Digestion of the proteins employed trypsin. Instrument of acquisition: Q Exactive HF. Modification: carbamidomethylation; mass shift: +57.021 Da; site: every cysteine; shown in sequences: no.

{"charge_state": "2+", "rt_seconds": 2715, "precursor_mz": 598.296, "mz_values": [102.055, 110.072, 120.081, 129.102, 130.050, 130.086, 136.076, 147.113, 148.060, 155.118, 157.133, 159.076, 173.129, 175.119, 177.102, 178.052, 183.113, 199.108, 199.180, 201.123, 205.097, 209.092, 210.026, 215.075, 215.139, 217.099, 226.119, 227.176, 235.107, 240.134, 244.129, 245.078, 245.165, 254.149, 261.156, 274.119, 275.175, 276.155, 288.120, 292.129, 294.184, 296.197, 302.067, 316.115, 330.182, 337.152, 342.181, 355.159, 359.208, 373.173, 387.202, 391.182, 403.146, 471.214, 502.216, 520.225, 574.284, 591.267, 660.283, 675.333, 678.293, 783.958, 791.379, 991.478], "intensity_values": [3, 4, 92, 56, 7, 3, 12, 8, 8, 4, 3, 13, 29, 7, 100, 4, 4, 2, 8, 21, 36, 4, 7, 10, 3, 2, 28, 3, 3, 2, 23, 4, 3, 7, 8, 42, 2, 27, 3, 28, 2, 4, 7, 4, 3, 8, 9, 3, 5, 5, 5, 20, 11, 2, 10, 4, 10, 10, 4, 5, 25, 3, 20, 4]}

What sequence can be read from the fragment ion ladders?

The neutral mass of the precursor (m/z 598.296, 2+) is 1194.577 Da.

y series | from C-terminus | start H2O + H+ (19.018):
y1 148.060: +129.042 = E
y2 276.155: +128.095 = K
y3 391.182: +115.027 = D
y4 520.225: +129.043 = E
y5 591.267: +71.042 = A
y6 678.293: +87.026 = S
y7 791.379: +113.086 = L/I
From the last y ion to the whole peptide (MH+): 404.21 = unidentified residues

b ladder, read from the N-terminal end, beginning with a proton (1.007):
b2 205.097: +204.090 = a gap that could be F + G
b3 292.129: +87.032 = S

Across the two ladders, b 292.129 to the complement of y 791.379: 113.08 = L/I

Partial sequence: {204.090}SLLSAEDKE. L = Leu or Ile.

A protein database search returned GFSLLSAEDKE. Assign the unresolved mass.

204.090: GF, 204.090 by calculation
Peptide mass: 1194.577 Da (calculated).

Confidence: 99%
What each peak is: immonium E at 102.055 | immonium F at 120.081 | y1-H2O at 130.050 | y1 at 148.060 | int SA at 159.076 | int SL-CO at 173.129 | a2 at 177.102 | int SL-H2O at 183.113 | int LL-CO at 199.180 | int SL at 201.123 | b2 at 205.097 | int FS-H2O at 217.099 | int LL at 227.176 | int FS at 235.107 | int DK at 244.129 | int ED at 245.078 | b3-H2O at 274.119 | y2 at 276.155 | int SAE at 288.120 | b3 at 292.129 | int AED at 316.115 | y3-H2O at 373.173 | b4-H2O at 387.202 | y3 at 391.182 | int SAED at 403.146 | y4-H2O at 502.216 | y4 at 520.225 | y5 at 591.267 | y6-H2O at 660.283 | y6 at 678.293 | y7 at 791.379